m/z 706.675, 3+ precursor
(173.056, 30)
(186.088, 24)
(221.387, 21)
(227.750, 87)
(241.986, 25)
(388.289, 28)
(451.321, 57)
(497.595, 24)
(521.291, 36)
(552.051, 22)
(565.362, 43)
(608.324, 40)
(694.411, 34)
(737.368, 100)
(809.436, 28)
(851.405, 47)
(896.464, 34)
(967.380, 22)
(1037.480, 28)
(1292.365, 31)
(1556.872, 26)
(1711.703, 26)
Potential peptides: {"[+304.2071]-DTSENADGQSDENK[+304.2071]": "99%"}
Formula: C72[13C]14H138N20[15N]4O37; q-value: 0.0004; From protein: Matrin-3 (MATR3, P43243); Stretches of unproven order: D1-T2, A6-D7, G8-Q9
Peak assignments:
451.321 → y1
565.362 → y2
694.411 → y3
809.436 → y4
896.464 → y5
521.291 → b2
608.324 → b3
737.368 → b4
851.405 → b5
1037.480 → b7
173.056 → DG internal
186.088 → NA internal

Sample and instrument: Sample from Homo sapiens. Experimental condition: material: cells. enzyme=trypsin. Method used for fragmentation: HCD.